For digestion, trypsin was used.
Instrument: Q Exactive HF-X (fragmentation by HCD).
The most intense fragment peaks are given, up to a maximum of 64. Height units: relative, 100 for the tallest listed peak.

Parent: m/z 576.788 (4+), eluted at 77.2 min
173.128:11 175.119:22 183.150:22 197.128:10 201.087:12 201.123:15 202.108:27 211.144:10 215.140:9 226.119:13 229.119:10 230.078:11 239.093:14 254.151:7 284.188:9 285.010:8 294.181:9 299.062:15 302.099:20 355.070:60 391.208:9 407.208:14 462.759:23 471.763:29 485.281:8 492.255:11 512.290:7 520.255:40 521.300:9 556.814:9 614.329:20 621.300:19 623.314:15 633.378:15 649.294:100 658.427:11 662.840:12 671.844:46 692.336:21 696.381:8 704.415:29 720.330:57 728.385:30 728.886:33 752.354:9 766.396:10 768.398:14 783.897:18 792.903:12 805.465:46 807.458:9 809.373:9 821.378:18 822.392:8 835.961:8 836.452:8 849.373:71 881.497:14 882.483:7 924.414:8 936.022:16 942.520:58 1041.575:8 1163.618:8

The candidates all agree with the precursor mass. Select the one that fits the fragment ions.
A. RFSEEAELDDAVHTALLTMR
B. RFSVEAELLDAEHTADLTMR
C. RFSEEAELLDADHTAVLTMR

Pick A, RFSEEAELDDAVHTALLTMR. Matching b and y ions: 19 for A, 3 for B and 10 for C.

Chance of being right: 0.99
Assignments: 649.294 is b5, 849.373 is b7, 942.520 is y8, 720.330 is b6, 805.465 is y7, 671.844 is y12++, 520.255 is b4, 728.886 is y13++ 13C, 728.385 is y13++, 471.763 is y8++, 704.415 is y6, 462.759 is y8-H2O++, 175.119 is y1, 692.336 is a6, 302.099 is internal-DDA, 614.329 is y11++, 621.300 is a5, 783.897 is y14-H2O++, 821.378 is a7, 633.378 is y5, 201.123 is internal-LD-CO, 407.208 is y3, 662.840 is y12-H2O++, 201.087 is internal-EA, 792.903 is y14++, 492.255 is a4, 229.119 is internal-LD, 197.128 is internal-LT-H2O, 521.300 is y9++, 556.814 is y10++, 215.140 is internal-LT, 391.208 is b3, 1041.575 is y9, 512.290 is y9-H2O++